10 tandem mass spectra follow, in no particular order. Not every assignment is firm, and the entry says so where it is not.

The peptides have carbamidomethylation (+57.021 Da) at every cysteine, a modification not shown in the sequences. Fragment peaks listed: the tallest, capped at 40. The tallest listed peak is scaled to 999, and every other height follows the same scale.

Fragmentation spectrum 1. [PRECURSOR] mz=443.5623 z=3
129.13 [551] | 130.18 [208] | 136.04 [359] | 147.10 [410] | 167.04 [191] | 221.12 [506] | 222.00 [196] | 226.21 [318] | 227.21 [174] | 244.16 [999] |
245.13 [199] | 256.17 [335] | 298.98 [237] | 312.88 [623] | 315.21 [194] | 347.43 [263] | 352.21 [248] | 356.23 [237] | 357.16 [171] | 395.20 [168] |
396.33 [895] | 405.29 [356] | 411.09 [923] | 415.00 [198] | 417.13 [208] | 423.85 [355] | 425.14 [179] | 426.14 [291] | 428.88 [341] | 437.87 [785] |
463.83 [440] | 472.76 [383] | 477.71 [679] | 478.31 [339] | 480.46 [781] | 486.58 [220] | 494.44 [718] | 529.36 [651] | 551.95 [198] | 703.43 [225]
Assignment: RRES(ph)LSYIPK
Match confidence: tentative
Next best: RRESLS(ph)YIPK, tentative
The doubt is over which residue is modified.
Explained peaks for the first candidate:
a1 or y1-H2O 129.13
imm. Y 136.04
y1 147.10
y2-H2O 226.21
y2 244.16
b4-H3PO4^2+ 256.17
b5-H3PO4^2+ 312.88
b6-H3PO4^2+ 356.23
y7-H3PO4^2+ or b9^3+ 395.20
b6^2+ 405.29
precursor-H3PO4^3+ 411.09
b3-NH3 425.14
b7^2+ 486.58
b8-H3PO4^2+ 494.44
y6-NH3 703.43

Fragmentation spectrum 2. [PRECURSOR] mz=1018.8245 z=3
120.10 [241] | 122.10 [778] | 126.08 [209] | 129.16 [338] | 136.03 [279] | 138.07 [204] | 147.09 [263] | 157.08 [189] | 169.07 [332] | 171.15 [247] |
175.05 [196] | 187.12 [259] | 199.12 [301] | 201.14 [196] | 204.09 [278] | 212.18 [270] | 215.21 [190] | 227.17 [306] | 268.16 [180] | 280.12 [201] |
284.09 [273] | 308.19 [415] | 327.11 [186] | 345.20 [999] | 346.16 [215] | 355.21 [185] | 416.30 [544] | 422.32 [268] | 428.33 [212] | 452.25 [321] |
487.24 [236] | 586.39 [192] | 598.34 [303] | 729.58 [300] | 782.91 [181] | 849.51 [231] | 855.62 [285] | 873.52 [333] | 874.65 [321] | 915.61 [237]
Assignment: unassigned

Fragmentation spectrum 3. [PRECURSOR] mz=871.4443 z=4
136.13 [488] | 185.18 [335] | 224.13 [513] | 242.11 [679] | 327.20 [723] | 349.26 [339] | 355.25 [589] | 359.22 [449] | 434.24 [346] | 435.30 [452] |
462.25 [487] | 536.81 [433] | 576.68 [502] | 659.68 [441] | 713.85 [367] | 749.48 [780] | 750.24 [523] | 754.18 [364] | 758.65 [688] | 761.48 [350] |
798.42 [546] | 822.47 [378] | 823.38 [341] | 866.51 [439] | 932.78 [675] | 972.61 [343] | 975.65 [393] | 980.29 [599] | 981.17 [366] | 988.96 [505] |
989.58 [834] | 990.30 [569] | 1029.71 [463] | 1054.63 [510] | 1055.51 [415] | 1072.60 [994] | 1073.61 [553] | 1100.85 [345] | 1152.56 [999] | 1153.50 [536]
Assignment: no peptide assigned

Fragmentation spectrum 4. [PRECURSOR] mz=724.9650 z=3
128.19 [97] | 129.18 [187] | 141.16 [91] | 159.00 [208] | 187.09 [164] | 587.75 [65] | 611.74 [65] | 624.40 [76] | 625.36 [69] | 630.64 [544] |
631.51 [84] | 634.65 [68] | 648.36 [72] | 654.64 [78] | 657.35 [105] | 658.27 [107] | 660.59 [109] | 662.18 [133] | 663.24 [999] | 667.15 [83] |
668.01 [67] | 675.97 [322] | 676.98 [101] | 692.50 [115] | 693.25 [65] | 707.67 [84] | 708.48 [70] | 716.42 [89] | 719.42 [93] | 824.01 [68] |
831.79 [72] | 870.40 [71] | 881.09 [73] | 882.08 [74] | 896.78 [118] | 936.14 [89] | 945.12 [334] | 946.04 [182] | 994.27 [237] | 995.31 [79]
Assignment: unknown

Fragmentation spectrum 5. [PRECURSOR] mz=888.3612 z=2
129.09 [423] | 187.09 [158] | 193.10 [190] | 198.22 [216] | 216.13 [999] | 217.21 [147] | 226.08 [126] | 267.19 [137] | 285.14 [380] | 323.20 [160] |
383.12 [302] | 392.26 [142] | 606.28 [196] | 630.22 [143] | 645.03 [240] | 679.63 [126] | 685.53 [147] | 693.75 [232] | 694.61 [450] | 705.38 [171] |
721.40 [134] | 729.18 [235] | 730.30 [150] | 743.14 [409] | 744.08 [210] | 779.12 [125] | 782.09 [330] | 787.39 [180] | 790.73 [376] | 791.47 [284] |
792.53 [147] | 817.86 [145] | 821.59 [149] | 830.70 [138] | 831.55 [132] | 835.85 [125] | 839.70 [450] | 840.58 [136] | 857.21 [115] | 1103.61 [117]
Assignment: no confident match

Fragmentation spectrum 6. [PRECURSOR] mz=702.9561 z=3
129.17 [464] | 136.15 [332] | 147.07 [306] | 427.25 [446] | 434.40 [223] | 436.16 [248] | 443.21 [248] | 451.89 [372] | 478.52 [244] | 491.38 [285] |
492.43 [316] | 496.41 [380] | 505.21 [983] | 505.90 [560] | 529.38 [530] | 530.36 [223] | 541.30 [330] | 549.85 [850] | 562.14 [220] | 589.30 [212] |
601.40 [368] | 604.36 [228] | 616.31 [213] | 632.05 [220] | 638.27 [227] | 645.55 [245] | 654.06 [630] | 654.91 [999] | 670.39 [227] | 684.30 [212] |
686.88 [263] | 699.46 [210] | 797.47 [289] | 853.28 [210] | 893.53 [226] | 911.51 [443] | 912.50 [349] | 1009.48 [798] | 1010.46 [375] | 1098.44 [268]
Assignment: unidentified

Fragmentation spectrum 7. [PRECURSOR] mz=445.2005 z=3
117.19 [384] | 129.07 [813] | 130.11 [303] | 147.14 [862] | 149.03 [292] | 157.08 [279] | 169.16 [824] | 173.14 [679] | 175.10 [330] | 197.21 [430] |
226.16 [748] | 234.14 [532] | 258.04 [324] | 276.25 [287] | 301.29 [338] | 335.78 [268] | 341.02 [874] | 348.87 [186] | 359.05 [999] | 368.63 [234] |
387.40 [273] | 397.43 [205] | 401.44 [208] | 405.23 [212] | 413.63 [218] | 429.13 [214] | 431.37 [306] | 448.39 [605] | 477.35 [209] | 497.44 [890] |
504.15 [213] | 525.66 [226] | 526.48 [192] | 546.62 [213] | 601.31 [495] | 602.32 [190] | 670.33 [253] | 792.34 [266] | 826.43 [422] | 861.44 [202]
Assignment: SSSIS(ph)SIDKDSK
Match confidence: tentative
Next best: SSSISS(ph)IDKDSK, speculative; SSS(ph)ISSIDKDSK, speculative; SS(ph)SISSIDKDSK, speculative
The doubt is over which residue is modified.
Explained peaks for the first candidate:
y1-H2O 129.07
y1 147.14
b2-H2O 157.08
b2 175.10
y2 234.14
y10^3+ 387.40
b8^2+ 429.13
y8-H3PO4^2+ 431.37
y4 477.35
y7 792.34
y8-H3PO4 861.44

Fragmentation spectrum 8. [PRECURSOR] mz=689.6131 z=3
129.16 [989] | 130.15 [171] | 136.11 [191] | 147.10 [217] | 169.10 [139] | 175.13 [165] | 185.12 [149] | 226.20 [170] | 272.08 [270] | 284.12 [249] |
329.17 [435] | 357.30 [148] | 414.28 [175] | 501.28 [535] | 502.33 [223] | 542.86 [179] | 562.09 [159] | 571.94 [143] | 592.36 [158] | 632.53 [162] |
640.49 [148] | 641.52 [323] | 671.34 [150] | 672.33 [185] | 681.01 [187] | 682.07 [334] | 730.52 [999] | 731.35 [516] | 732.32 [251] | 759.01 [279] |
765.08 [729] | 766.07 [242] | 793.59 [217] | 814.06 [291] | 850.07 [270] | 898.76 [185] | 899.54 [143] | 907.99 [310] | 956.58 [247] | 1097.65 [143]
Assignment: unidentified

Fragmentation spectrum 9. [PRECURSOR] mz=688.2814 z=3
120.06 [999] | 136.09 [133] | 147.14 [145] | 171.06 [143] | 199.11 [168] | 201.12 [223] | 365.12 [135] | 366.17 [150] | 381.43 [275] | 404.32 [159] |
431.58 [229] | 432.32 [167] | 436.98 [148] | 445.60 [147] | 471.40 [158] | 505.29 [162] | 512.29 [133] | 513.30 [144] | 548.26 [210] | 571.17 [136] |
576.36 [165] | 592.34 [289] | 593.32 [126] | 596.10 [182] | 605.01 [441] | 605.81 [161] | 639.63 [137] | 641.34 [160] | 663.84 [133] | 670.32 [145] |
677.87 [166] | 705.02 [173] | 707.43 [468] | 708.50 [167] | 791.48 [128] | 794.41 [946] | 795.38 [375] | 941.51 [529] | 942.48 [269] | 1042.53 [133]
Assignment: ESS(ph)PLYS(ph)PTFSDSTSAVK
Match confidence: tentative
Next best: ES(ph)S(ph)PLYSPTFSDSTSAVK, speculative; ES(ph)SPLYS(ph)PTFSDSTSAVK, speculative
The doubt is over which residue is modified.
Explained peaks for the first candidate:
imm. F 120.06
imm. Y 136.09
y1 147.14
b2-H2O 199.11
b3-H2O 366.17
y4 404.32
y9^2+ 471.40
y5 505.29
y6 592.34
y6 isotope 593.32
y12-H3PO4^2+ 605.01
y7 707.43
y7 isotope 708.50
y15-H3PO4^2+ 791.48
y8 794.41
y8 isotope 795.38
y9 941.51
y9 isotope 942.48
y10 1042.53

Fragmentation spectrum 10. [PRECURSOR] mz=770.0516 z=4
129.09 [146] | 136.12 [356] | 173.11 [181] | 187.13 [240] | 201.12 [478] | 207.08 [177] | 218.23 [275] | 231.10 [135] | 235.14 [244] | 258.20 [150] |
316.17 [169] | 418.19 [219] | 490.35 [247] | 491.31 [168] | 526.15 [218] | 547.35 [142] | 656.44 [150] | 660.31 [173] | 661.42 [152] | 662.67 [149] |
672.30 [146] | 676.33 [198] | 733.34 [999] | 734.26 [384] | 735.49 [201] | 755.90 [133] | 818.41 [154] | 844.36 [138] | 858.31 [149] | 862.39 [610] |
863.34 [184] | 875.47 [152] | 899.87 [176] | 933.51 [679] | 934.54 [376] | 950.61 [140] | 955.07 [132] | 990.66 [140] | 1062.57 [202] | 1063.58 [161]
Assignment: none found

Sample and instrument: Sample source (organism): Homo sapiens. Acquisition instrument: Orbitrap Fusion Lumos. Expect fragment mass errors of up to 0.5 m/z.